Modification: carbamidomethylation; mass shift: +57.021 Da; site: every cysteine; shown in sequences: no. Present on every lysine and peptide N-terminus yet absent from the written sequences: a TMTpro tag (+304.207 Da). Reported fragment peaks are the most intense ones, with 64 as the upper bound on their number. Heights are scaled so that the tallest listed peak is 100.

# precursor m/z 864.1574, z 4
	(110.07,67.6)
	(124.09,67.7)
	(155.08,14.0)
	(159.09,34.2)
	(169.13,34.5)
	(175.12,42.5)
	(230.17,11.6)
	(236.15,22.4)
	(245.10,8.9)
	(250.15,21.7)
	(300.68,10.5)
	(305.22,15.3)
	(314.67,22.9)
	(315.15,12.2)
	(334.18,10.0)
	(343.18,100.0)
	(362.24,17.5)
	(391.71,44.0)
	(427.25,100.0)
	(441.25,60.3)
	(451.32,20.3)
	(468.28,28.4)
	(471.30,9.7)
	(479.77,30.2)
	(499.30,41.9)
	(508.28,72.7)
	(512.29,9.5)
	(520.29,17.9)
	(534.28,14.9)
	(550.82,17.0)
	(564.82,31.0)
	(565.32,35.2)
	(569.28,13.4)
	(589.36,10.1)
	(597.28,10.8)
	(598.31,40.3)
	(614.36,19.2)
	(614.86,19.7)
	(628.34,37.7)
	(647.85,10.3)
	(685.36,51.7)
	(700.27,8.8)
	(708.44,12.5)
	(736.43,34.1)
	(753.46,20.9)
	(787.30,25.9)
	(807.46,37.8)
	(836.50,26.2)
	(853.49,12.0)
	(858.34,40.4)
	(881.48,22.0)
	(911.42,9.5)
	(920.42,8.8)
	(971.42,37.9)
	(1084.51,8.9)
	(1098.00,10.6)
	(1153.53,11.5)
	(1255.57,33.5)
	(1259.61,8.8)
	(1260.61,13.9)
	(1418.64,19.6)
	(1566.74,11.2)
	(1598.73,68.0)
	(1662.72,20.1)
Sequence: GHEGPVWQVAW(diox)AHPM(ox)YGNILASCSYDR 0.85
Formula: C147[13C]7H222N40[15N]2O45S2 | Monoisotopic mass: 3452.5991 Da | Error: +0.4 ppm | Matched intensity: 56% | Order taken from the database: A10-H13, P14-M15, G17-N18, C23-D26
Peak assignments:
Imm-H 110.07
internal GP 155.08
Imm-W 159.09
y1+ 175.12
internal PM(ox) 245.10
b2++ 250.15
intact tag 305.22
b3++ 314.67
internal WQ 315.15
b4-H2O++ 334.18
b4++ 343.18
b1+ 362.24
b5++ 391.71
b6++ 441.25
a2+ 471.30
b2+ 499.30
b7++ 534.28
b8++ 598.31
b3+ 628.34
b9++ 647.85
b4+ 685.36
y5+ 700.27
y6+ 787.30
a6+ 853.49
y7+ 858.34
b6+ 881.48
y8+ 971.42
y9+ 1084.51
y11+ 1255.57
y12+ 1418.64
b11-NH3+ 1566.74
y14-CH4SO+ 1598.73
y14+ 1662.72

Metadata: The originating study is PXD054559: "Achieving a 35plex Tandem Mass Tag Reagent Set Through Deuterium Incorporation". This one is from Homo sapiens. The sample: material: cells. Peptides were produced with trypsin as the protease. Fragmentation: HCD.